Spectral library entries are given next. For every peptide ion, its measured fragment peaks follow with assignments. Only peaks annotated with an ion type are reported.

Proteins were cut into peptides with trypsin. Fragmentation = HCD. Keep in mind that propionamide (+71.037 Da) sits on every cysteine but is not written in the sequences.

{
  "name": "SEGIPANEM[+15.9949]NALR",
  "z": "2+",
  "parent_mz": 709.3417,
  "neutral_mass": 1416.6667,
  "ms2": [[141.102, 7, "int(PA-CO)"], [158.092, 2, "y1-NH3"], [169.097, 8, "int(PA)"], [175.119, 12, "y1"], [189.086, 11, "a2"], [217.081, 42, "b2"], [256.092, 3, "b3-H2O"], [274.103, 100, "b3"], [283.140, 4, "int(PAN)"], [359.192, 31, "a4"], [387.189, 5, "b4"], [466.227, 4, "b5-H2O"], [473.282, 2, "y4"], [484.251, 5, "y9-CH4SO++"], [516.250, 20, "y9++"], [556.319, 2, "y5-CH4SO"], [620.318, 4, "y5"], [749.361, 3, "y6"], [799.403, 4, "y7-CH4SO"], [863.400, 9, "y7"], [870.440, 4, "y8-CH4SO"], [934.440, 8, "y8"], [967.494, 62, "y9-CH4SO"], [1014.471, 3, "y9-NH3"], [1031.491, 70, "y9"], [1137.591, 3, "y11-CH4SO"], [1201.588, 3, "y11"]]
}
Confidence in the match: near certain

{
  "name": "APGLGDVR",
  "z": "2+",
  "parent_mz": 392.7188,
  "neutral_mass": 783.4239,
  "ms2": [[70.066, 100, "immonium P"], [72.081, 37, "immonium V"], [86.097, 57, "immonium L/I"], [112.087, 2, "immonium R-NH3"], [127.086, 4, "int(PG-CO)"], [141.102, 35, "a2"], [143.118, 10, "int(GL-CO)"], [155.081, 17, "int(PG)"], [158.092, 3, "y1-NH3"], [169.097, 14, "b2"], [171.113, 3, "int(GL)"], [175.119, 18, "y1"], [226.119, 7, "b3"], [257.161, 2, "y2-NH3"], [268.165, 5, "int(PGL)"], [274.187, 76, "y2"], [357.200, 22, "y7++"], [440.214, 12, "int(PGLGD)"], [446.236, 10, "y4"], [559.319, 5, "y5"], [616.340, 17, "y6"]]
}
Confidence in the match: near certain

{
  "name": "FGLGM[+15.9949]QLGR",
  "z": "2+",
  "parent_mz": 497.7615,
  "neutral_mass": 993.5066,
  "ms2": [[84.045, 10, "immonium Q-NH3"], [86.097, 100, "immonium L/I"], [101.071, 5, "immonium Q"], [112.087, 2, "immonium R-NH3"], [120.081, 72, "immonium F"], [158.093, 3, "y1-NH3"], [175.119, 17, "y1"], [177.102, 10, "a2"], [205.096, 13, "b2"], [228.134, 3, "int(GLG)"], [232.140, 6, "y2"], [345.225, 4, "y3"], [473.282, 7, "y4"], [613.340, 17, "y6-CH4SO"], [677.338, 14, "y6"], [726.420, 3, "y7-CH4SO"], [783.447, 5, "y8-CH4SO"], [847.447, 5, "y8"]]
}
Confidence in the match: near certain